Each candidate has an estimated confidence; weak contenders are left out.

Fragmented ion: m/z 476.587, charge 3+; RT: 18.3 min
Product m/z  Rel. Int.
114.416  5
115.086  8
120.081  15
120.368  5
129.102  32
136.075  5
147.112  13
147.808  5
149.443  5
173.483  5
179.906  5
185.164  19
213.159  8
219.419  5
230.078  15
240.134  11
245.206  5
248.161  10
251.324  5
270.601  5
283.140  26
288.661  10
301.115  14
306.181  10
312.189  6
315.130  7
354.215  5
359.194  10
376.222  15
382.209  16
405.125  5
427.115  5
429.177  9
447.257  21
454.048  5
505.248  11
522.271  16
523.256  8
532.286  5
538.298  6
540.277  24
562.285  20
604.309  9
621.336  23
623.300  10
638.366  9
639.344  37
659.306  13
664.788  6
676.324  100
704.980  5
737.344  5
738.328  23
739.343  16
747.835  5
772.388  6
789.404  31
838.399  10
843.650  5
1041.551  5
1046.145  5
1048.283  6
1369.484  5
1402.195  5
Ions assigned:
- b2-18^2+, 120.081
- y1-18, 129.102
- y1, 147.112
- VL-28 internal, 185.164
- VL internal, 213.159
- ND internal, 230.078
- b2-17, 240.134
- y2, 248.161
- NDA internal, 301.115
- DAQ internal, 315.130
- b3, 354.215
- y3-17, 359.194
- y3, 376.222
- y4, 447.257
- b5-18, 522.271
- b5-17, 523.256
- b5, 540.277
- y5, 562.285
- b6-18, 621.336
- b6, 639.344
- y6-17, 659.306
- y6, 676.324
- y7-17, 772.388
- y7, 789.404
Leading candidate: QKPAN[+0.9840]VLNDAQTK [50%] or Q[+0.9840]KPANVLNDAQTK [50%]
Localization is not certain.
Protein match: Thyroglobulin (TG, P01266) | Protein positions: 2456-2468 | Species: Homo sapiens | Neutral mass: 1426.739 Da

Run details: The sample was taken from Homo sapiens. Cleavage enzyme: trypsin. Peptide fragmentation: HCD.